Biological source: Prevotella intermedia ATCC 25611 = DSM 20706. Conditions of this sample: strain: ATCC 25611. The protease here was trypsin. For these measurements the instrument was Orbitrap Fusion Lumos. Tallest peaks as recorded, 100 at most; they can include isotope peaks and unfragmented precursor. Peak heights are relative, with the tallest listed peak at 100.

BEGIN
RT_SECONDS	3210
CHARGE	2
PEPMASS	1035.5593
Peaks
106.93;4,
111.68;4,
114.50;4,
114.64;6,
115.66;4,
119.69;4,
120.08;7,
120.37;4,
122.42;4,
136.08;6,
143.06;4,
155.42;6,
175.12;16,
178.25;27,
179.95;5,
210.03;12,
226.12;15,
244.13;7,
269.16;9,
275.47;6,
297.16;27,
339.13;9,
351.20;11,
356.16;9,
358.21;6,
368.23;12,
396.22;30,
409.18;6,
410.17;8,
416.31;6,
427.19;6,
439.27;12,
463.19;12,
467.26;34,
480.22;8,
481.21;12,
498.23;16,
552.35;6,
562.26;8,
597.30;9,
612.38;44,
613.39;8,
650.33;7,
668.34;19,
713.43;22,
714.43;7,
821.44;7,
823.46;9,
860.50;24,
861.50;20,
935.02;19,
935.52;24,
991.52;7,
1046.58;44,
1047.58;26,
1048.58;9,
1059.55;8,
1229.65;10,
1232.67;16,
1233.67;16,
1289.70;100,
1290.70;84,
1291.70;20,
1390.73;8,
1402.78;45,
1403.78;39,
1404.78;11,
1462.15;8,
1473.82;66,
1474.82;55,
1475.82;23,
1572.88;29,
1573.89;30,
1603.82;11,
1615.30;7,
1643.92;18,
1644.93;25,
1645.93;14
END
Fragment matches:
- 175.12: y1+ +R
- 612.38: y6+
- 713.43: y7+ +T
- 860.50: y8+ +F
- 1046.58: y9+ +W
- 1232.67: y10+ +K[Carboxymethyl]
- 1289.70: y11+ +G
- 1402.78: y12+ +I
- 1473.82: y13+ +A
- 1572.88: y14+ +V
- 1643.92: y15+ +A
- 935.02: y18++ +PGA
- 356.16: b4+
- 427.19: b5+ +A
- 498.23: b6+ +A
- 597.30: b7+ +V
- 668.34: b8+ +A
- 339.13: b4-NH3+
- 409.18: b5-H2O+
- 410.17: b5-NH3+
- 480.22: b6-H2O+
- 481.21: b6-NH3+
- 650.33: b8-H2O+
- 226.12: internal-PGA
- 244.13: internal-GK[Carboxymethyl]
- 297.16: internal-PGAA
- 396.22: internal-PGAAV
- 467.26: internal-PGAAVA
- 120.08: Imm-F
- 613.39: y6+ isotope
- 714.43: y7+ isotope
- 861.50: y8+ isotope
- 935.52: y18++ isotope
- 1047.58: y9+ isotope
- 1048.58: y9+ 2nd isotope
- 1233.67: y10+ isotope
- 1290.70: y11+ isotope
- 1291.70: y11+ 2nd isotope
- 1403.78: y12+ isotope
- 1404.78: y12+ 2nd isotope
- 1474.82: y13+ isotope
- 1475.82: y13+ 2nd isotope
- 1573.89: y14+ isotope
- 1644.93: y15+ isotope
- 1645.93: y15+ 2nd isotope
Interpretation: SNPGAAVAIGK[Carboxymethyl]WFTPGLGLR
Chance of being right: 0.75
Alternatives: anything else (prob. 0.25)